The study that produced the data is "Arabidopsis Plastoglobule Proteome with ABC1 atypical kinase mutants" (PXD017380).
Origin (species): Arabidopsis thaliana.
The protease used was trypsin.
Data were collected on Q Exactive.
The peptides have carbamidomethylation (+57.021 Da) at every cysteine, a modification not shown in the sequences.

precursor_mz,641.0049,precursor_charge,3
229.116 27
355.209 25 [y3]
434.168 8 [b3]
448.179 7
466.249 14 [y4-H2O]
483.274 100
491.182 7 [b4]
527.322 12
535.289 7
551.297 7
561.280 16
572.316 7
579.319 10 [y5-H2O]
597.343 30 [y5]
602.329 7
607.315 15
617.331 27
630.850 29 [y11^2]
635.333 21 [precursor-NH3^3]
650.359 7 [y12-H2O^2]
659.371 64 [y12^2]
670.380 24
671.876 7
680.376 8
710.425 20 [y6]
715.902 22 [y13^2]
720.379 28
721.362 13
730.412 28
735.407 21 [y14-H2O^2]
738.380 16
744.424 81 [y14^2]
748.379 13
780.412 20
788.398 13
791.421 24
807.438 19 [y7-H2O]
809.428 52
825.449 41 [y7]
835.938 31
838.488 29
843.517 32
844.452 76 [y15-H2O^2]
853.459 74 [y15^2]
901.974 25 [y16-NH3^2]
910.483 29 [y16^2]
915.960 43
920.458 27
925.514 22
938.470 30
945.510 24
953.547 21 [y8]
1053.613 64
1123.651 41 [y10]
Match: TNW[+31.9898]GIGHGIKDILEAHK
ID confidence: fairly confident
Monoisotopic mass: 1919.9854 Da
Error: +3.9 ppm
Share of listed intensity explained: 47%
Backbone bonds with an ion: 12 of 16
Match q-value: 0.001
Observed mass: 1919.993 Da
Order not shown by the fragments: G8-I9, L13-E14, A15-K17